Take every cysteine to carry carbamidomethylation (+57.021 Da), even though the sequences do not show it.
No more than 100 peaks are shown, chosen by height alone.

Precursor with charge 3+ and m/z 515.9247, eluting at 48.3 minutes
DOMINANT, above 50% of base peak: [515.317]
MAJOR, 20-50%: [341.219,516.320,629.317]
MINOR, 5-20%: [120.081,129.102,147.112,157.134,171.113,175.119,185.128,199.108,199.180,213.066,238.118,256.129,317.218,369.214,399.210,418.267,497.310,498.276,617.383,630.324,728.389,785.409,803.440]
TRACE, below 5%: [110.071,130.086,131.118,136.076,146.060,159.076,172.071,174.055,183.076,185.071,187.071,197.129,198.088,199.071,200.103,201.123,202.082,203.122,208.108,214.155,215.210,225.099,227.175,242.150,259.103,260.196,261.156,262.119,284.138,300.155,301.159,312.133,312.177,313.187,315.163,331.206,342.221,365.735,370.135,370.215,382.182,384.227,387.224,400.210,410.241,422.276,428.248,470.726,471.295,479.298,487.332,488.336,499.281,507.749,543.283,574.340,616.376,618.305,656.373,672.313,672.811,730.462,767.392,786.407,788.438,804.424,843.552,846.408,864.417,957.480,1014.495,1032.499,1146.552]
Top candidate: LAQSNGW[Trp->Kynurenin]GVMVSHR
Estimated confidence: probable
Modified residues: oxidation to kynurenine on W7 | Mass error: +0.3 ppm | Bond coverage: 11 of 13 | Residues the ladder does not order: L1-A2, G6-W7
Peak assignments: 110.071 imm. H, 157.134 a2, 175.119 y1, 185.128 b2, 259.103 int. SNG, 312.177 y2, 313.187 b3, 315.163 y5²⁺, 382.182 y3-NH3, 399.210 y3, 400.210 y3+i, 498.276 y4, 499.281 y4+i, 507.749 y9-H2O²⁺, 629.317 y5, 630.324 y5+i, 672.313 y12-H2O²⁺, 672.811 y12-H2O²⁺+i, 728.389 y6, 767.392 y7-H2O, 785.409 y7, 786.407 y7+i, 957.480 y8-H2O, 1014.495 y9-H2O, 1032.499 y9, 1146.552 y10

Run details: The study's record names Bos taurus and Mus musculus. Digestion of the proteins employed trypsin. Precursors were fragmented using HCD; instrument: Q Exactive HF.